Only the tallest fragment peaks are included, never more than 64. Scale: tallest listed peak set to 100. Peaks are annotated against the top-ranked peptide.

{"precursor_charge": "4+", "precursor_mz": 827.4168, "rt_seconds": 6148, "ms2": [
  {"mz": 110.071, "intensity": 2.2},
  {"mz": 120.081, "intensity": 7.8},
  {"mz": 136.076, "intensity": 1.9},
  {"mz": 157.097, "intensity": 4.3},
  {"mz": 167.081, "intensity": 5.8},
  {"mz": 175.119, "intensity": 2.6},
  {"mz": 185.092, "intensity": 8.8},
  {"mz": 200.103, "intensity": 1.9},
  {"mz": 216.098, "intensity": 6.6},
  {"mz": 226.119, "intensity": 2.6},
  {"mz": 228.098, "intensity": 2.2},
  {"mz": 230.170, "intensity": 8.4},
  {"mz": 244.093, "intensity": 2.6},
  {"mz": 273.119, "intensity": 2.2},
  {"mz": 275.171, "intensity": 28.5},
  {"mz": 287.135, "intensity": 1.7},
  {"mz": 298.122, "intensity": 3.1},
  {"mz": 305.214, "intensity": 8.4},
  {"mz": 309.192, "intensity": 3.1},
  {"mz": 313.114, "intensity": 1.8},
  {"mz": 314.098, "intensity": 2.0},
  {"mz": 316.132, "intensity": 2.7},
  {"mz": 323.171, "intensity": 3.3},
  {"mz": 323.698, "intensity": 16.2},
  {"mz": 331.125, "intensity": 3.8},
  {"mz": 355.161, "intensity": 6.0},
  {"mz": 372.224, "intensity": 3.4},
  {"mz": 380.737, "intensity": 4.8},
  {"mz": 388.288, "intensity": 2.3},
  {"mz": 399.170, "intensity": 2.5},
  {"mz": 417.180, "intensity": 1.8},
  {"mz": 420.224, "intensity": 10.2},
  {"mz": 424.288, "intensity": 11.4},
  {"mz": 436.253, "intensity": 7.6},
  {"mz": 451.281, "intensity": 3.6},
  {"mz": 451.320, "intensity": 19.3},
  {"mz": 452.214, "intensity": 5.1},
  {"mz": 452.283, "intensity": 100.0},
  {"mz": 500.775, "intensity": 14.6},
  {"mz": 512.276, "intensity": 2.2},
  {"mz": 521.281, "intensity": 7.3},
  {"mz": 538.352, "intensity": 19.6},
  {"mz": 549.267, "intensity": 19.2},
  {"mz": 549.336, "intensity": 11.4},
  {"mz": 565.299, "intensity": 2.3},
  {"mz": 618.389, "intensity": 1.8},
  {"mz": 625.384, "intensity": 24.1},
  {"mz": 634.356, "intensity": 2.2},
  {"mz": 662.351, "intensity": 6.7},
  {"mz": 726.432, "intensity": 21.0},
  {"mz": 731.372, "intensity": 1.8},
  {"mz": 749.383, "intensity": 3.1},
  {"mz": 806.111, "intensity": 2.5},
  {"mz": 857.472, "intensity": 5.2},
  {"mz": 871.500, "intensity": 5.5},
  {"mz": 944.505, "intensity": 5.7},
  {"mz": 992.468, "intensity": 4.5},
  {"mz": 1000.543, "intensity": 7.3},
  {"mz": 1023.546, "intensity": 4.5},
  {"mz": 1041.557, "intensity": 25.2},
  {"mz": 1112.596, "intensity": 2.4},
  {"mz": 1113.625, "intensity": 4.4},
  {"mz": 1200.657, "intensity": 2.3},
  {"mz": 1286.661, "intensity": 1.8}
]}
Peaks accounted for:
y1 +K(+304.21)	451.320
y2 +S	538.352
y3 +S	625.384
y4 +T	726.432
y5 +M	857.472
y6 +S	944.505
y7 +P	1041.557
y7^2	521.281
y8 +A	1112.596
y10 +SS	1286.661
b1 +(+304.21)-F	452.283
b2 +P	549.336
b5 +PPQ	871.500
b6 +E	1000.543
b7 +L	1113.625
b8 +S	1200.657
y7-H2O	1023.546
y7-H2O^2	512.276
a1	424.288
a3	618.389
PS-CO internal	157.097
PS-H2O internal	167.081
PS internal	185.092
QA internal	200.103
SQ internal	216.098
PQ internal	226.119
QD internal	244.093
GSQ internal	273.119
SQA internal	287.135
PSM-H2O internal	298.122
SQD-H2O internal	313.114
PSM internal	316.132
PPQ internal	323.171
SQD internal	331.125
PQE internal	355.161
PSMT internal	417.180
PPPQ internal	420.224
PPQE internal	452.214
PPPQE internal	549.267
PPQEL internal	565.299
PPPQEL internal	662.351
imm(F)	120.081
tag ion	305.214
Ranked matches:
- (+304.21)-FPPPQELSQDSFGSQASSAPSMTSSK(+304.21) (99%)
PTMs: a TMTpro tag on the N-terminus and a TMTpro tag on K26; Bond coverage: 15 of 25; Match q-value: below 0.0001; From protein: AT-rich interactive domain-containing protein 1A (ARID1A, O14497); Position in protein: 597-622; Protein's organism: Homo sapiens; Observed mass: 3305.638 Da

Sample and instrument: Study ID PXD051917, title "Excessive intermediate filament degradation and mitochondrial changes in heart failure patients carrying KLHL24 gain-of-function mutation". The sample under study is from Homo sapiens. The digestion used trypsin. Fragmentation was carried out by HCD, with Orbitrap Exploris 480 as the instrument.